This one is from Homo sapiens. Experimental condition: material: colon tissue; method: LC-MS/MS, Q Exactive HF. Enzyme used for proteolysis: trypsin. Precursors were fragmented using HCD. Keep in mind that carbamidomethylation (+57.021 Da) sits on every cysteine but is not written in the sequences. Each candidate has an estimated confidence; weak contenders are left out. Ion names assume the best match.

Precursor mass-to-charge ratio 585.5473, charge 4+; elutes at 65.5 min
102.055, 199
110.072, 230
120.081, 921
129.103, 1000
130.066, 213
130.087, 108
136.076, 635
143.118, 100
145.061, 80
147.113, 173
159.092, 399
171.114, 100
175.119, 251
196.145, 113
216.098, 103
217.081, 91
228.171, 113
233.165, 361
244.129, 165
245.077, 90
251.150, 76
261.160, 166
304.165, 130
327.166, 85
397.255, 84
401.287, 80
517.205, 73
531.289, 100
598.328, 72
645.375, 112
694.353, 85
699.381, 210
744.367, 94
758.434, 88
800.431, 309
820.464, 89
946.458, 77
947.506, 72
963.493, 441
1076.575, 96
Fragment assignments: 129.103 y1-H2O | 120.081 imm. F | 136.076 imm. Y | 963.493 y8 | 159.092 imm. W | 233.165 int. FI-CO | 800.431 y7 | 110.072 imm. H | 699.381 y6 | 102.055 imm. E | 147.113 y1 | 261.160 int. FI | 244.129 int. SGV | 304.165 int. GVF | 228.171 b2 | 130.087 y1-NH3 | 216.098 int. SGA | 1076.575 y9 | 744.367 b7 | 217.081 int. ES | 245.077 int. DE | 397.255 y3 | 145.061 int. SG | 946.458 y8-NH3 | 251.150 int. HI | 598.328 y5
What it could be:
  VKSGAWDESGVFIYTTSNHIK [0.90]
Explained intensity: 80%
Bond coverage: 9 of 20
Species: Homo sapiens